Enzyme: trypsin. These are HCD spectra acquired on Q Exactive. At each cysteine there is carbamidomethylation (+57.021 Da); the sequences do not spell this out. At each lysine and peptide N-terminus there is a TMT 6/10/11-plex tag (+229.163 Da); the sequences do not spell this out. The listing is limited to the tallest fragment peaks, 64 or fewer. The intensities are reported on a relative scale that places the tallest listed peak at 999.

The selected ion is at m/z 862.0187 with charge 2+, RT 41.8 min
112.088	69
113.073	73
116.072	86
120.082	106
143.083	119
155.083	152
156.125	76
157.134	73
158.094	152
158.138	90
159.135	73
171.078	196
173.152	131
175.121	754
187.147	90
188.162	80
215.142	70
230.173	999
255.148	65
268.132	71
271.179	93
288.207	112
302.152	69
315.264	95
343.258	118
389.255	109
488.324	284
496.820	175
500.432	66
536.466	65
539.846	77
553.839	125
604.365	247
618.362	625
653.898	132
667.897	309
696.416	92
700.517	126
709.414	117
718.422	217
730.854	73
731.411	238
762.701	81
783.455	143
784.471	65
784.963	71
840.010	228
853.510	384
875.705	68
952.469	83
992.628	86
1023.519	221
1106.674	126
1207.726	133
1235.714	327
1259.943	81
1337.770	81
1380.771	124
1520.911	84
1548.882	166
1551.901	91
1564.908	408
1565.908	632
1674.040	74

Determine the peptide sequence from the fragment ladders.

The precursor, m/z 862.0187 with charge state 2+, has neutral mass 1722.023 Da.

y fragments, read from the C-terminus, starting with one water and one proton (19.018):
y1 175.121: +156.103 = R
y2 288.207: +113.086 = L/I
y3 389.255: +101.048 = T
y4 488.324: +99.069 = V
y6 731.411: +243.087 = possibly D + Q, or E + N, or G + W
y8 1023.519: +292.108 = possibly E + Y
y9 1380.771: +357.252 = K(+229.16)
Last y -> MH+ (whole peptide): 342.26 = L/I with the terminal +229.16

Reading from the N-terminal end, the b series starts at a proton (1.007):
b1 343.258: +342.251 = L/I with the terminal +229.16
b2 700.517: +357.259 = K(+229.16)
b4 992.628: +292.111 = possibly E + Y
b5 1106.674: +114.046 = N
b6 1235.714: +129.040 = E

The steps fix LK(292.111 Da)NEVTLR, where a mass stands for residues that they leave open. L = Leu or Ile.

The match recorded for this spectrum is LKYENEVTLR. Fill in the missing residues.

292.111 Da is YE, whose residues add up to 292.106.
Calculated mass 1722.008 Da; observed 1722.023 Da.

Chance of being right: 99%
Fragment matches: y1 175.121 | y2 288.207 | y3 389.255 | y4 488.324 | y6 731.411 | y8 1023.519 | y9 1380.771 | b1 343.258 | b2 700.517 | b4 992.628 | b5 1106.674 | b5++ 553.839 | b6 1235.714 | b6++ 618.362 | b7++ 667.897 | b8++ 718.422 | y1-NH3 158.094 | y2-NH3 271.179 | b8-H2O++ 709.414 | a1 315.264 | a6 1207.726 | precursor-NH3++ 853.510 | internal TL-CO 187.147 | internal TL 215.142 | imm R-NH3 112.088 | cleaved tag 230.173